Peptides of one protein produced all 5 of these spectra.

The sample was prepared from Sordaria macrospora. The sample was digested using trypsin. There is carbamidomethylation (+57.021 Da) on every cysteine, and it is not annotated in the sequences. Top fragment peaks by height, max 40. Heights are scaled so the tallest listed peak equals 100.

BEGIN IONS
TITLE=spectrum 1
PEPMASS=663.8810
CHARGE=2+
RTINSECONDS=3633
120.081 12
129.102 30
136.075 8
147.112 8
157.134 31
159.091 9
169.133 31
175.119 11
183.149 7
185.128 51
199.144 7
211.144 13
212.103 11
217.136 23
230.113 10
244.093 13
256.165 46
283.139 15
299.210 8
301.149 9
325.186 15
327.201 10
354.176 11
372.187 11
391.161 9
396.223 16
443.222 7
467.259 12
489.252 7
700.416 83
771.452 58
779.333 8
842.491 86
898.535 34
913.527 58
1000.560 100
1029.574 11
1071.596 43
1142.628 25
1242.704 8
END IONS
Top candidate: ALAASAAAPLLMAR [99%]
Peaks accounted for:
y_1	175.119
y_6	700.416
y_7	771.452
y_8	842.491
y_9	913.527
y_10	1000.560
y_11	1071.596
y_12	1142.628
b_2	185.128
b_3	256.165
b_4	327.201
b_5-H2O	396.223
b_6-H2O	467.259
a_2	157.134
internal PL-CO	183.149
internal PL	211.144
internal AAS-H2O	212.103
internal AAS	230.113
internal AASA	301.149

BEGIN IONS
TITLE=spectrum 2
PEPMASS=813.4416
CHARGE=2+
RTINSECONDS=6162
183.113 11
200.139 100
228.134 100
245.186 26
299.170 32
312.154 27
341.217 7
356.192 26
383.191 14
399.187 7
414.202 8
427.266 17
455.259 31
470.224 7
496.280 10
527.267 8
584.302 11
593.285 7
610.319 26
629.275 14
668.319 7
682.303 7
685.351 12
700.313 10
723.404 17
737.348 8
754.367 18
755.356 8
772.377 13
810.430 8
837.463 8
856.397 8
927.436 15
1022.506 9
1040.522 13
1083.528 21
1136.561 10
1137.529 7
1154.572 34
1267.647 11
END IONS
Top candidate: NIAGVETSPVDALNLL [99%]
Peaks accounted for:
y_2	245.186
b_2	228.134
b_3	299.170
b_4	356.192
b_5	455.259
b_6	584.302
b_7	685.351
b_8	772.377
b_11	1083.528
b_12	1154.572
b_13	1267.647
y_3-H2O	341.217
y_8-NH3	837.463
b_7-NH3	668.319
b_8-H2O	754.367
b_8-NH3	755.356
b_12-H2O	1136.561
b_12-NH3	1137.529
a_2	200.139
a_5	427.266
internal PVD	312.154
internal PVDA	383.191
internal SPVD	399.187
internal PVDALN	610.319

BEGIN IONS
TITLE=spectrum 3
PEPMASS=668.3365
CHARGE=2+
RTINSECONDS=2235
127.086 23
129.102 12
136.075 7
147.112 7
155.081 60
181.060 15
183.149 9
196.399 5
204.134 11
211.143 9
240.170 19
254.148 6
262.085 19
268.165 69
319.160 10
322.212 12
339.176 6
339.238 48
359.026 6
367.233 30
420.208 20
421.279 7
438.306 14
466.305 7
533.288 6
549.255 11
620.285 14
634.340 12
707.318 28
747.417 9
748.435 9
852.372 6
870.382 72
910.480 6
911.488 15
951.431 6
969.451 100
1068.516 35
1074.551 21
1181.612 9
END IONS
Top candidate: GPLVVYSAETDGK [90%]
Peaks accounted for:
y_1	147.112
y_2	204.134
y_3	319.160
y_4	420.208
y_5	549.255
y_6	620.285
y_7	707.318
y_8	870.382
y_9	969.451
y_10	1068.516
y_11	1181.612
b_2	155.081
b_3	268.165
b_4	367.233
b_5	466.305
y_1-H2O	129.102
y_8-H2O	852.372
y_9-H2O	951.431
a_2	127.086
a_3	240.170
a_4	339.238
a_5	438.306
internal PL-CO	183.149
internal PL	211.143
Imm-Y	136.075

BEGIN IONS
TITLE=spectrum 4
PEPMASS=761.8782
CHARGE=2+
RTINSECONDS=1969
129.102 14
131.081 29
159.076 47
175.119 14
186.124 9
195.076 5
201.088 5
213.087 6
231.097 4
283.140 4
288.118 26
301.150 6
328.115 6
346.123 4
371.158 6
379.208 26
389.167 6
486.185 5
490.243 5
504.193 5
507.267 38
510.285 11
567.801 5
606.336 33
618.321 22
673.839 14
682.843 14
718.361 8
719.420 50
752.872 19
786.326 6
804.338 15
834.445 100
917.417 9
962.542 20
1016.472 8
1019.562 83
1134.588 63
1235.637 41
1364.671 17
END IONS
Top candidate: SAETDGKDLVQGFR [99%]
Peaks accounted for:
y_1	175.119
y_3	379.208
y_4	507.267
y_5	606.336
y_6	719.420
y_7	834.445
y_8	962.542
y_9	1019.562
y_9(2+)	510.285
y_10	1134.588
y_10(2+)	567.801
y_11	1235.637
y_11(2+)	618.321
y_12	1364.671
y_12(2+)	682.843
y_13(2+)	718.361
b_2	159.076
b_3	288.118
b_4	389.167
b_5	504.193
b_8	804.338
b_9	917.417
y_4-NH3	490.243
y_12-H2O(2+)	673.839
b_4-H2O	371.158
b_5-H2O	486.185
b_8-H2O	786.326
a_2	131.081
p-H2O(2+)	752.872
internal GK	186.124
internal AE	201.088
internal ET-H2O	213.087
internal ET	231.097
internal DGK	301.150
internal ETD-H2O	328.115
internal ETD	346.123

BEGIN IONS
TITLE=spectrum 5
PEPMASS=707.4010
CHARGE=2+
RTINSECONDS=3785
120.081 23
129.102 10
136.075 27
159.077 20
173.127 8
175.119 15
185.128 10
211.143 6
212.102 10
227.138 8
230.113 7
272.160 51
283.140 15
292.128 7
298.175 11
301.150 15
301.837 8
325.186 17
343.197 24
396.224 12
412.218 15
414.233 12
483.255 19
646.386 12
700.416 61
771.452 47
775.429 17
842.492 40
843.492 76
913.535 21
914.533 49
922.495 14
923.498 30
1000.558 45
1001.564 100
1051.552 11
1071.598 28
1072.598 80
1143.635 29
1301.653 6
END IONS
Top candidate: SALAASAAAPLLMAR [99%]
Peaks accounted for:
y_1	175.119
y_6	700.416
y_7	771.452
y_8	842.492
y_9	913.535
y_10	1000.558
y_11	1071.598
b_2	159.077
b_3	272.160
b_4	343.197
b_5	414.233
b_4-H2O	325.186
b_5-H2O	396.224
b_6-H2O	483.255
internal AL	185.128
internal PL	211.143
internal AAS-H2O	212.102
internal AAS	230.113
internal AASA	301.150

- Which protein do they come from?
  Large ribosomal subunit protein uL4 C-terminal domain-containing protein (SMACR_02606, A0A8S9A057).

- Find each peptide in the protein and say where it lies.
  SALAASAAAPLLMAR (125-139), ALAASAAAPLLMAR (126-139), GPLVVYSAETDGK (206-218), SAETDGKDLVQGFR (212-225), NIAGVETSPVDALNLL (226-241).

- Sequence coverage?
  The peptides cover 51 of the 361 residues, i.e. 14%.